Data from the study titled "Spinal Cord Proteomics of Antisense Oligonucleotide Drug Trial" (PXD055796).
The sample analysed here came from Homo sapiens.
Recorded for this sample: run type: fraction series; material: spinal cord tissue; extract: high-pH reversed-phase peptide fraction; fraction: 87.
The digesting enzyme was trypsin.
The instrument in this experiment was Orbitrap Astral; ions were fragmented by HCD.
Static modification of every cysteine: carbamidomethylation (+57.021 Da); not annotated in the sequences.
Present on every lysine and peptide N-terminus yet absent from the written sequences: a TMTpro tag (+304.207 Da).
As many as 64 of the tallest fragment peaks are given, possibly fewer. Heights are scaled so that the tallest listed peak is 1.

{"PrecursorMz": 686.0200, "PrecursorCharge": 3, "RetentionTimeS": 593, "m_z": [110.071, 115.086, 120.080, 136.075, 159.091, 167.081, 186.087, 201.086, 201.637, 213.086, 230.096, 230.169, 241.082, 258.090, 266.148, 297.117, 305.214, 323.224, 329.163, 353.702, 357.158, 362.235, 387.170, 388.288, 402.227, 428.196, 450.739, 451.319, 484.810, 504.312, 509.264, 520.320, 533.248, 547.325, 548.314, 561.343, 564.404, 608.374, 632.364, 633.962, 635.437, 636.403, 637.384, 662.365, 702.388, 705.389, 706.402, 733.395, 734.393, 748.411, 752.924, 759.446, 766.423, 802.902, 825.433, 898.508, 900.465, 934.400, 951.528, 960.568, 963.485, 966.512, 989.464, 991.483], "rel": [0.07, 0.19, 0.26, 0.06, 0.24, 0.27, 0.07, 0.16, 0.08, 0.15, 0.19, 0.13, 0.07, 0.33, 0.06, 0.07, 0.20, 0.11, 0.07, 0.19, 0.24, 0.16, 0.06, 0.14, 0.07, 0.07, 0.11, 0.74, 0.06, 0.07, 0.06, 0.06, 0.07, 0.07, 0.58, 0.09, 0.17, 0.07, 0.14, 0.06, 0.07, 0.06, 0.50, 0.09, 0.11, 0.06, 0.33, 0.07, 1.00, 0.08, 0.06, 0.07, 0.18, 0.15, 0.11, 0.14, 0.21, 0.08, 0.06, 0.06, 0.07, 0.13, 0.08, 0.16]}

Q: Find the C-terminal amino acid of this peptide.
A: K (lysine).

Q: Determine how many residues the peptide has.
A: Residues: 12.

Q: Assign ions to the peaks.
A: 734.393 b3, 451.319 y1, 548.314 b2, 637.384 y3, 258.090 internal PC, 706.402 a3, 159.091 W immonium, 357.158 internal PCV, 305.214 intact tag, 230.096 internal PC-28, 766.423 y4, 991.483 b5, 201.086 internal AE, 362.235 b1, 966.512 y6, 748.411 y4-18, 428.196 internal PCVA, 963.485 a5, 520.320 a2

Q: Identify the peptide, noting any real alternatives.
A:
  GWWPCVAEEGEK (prob. 0.99)

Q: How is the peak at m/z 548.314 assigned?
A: m/z: 548.314 | Ion: b2 | Description: the first 2 residues (GW), charge 1+

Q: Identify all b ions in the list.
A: b1, b2, b3 and b5.

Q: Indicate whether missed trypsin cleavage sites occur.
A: No, none.